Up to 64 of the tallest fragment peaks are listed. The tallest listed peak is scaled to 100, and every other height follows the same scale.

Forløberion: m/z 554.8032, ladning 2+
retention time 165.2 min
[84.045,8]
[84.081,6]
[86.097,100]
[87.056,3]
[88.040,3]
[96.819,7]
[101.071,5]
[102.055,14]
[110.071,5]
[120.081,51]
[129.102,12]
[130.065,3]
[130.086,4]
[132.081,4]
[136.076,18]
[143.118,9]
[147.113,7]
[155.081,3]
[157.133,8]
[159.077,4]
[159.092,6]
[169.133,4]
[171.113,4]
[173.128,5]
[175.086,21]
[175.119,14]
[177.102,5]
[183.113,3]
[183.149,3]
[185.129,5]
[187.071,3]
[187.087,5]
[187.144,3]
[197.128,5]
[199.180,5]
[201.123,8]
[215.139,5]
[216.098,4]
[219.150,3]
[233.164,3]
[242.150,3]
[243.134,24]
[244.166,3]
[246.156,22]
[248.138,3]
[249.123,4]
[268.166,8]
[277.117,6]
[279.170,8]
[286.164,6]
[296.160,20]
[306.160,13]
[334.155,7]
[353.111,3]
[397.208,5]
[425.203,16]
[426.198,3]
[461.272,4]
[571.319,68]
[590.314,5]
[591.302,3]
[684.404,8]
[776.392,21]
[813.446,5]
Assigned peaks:
ion	m/z
y1 +R	175.12
y2 +A	246.16
y5 +PLD	571.32
y5^2+	286.16
y6 +I	684.40
y7 +E	813.45
b3 +[Gln->pyro-Glu]-QAL	296.16
b4 +E	425.20
a1	84.05
a2	155.08
a3	268.17
a4	397.21
internal-AL-28	157.13
internal-DA-28	159.08
internal-AL	185.13
internal-DA	187.07
internal-LE-28	215.14
internal-LE	243.13
imm. L/I	86.10
imm. D	88.04
imm. Q	101.07
imm. E	102.06
Best match: [Gln->pyro-Glu]-QALEIPLDAR
Match probability: 98%
Could also be: n/a
Formula: C49H81N13O16
Calculated mass: 1107.5924 Da
Error: -0.5 ppm
Share of listed intensity explained: 54%
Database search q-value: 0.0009
Precursor neutral mass: 1107.592 Da
Order taken from the database: Q1-L3, P6-D8

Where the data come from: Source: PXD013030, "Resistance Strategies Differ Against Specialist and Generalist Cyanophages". Experimental condition: organism: Synechococcus; treatment: cyanophage infection. Enzymatic digestion was performed using trypsin. The peptide ions were fragmented by HCD; the mass spectrometer was Q Exactive.